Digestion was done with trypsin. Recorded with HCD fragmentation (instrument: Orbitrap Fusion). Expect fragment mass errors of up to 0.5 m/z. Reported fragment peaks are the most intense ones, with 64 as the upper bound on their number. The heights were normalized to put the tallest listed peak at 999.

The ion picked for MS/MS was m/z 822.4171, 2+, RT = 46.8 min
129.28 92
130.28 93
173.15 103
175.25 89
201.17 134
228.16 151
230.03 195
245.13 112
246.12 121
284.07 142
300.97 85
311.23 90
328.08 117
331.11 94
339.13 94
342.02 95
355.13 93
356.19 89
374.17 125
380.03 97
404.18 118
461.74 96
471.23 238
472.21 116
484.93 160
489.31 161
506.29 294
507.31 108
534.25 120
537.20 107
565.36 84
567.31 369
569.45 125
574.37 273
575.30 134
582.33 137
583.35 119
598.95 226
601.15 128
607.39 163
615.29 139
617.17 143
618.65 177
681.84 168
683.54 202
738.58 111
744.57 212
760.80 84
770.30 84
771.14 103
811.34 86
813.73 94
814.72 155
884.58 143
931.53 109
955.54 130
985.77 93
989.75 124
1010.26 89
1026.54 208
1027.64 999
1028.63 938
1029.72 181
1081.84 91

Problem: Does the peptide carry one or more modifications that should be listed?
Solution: No, nothing to report.

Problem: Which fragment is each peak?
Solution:
404.18,y4+
574.37,y6+
744.57,y8+
1027.64,y11+
374.17,b4+
489.31,b5+
617.17,b6+
471.23,b5-H2O+
228.16,b3-H2O+ or y2-H2O+
246.12,b3+ or y2+
813.73,p-H2O++
575.30,y6+ isotope

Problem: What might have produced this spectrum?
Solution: SGTQDQPGEGIGLASVK, firm

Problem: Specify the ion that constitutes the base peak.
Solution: What appears at m/z 1027.64 is y11+, namely the last 11 residues (PGEGIGLASVK), charge 1+.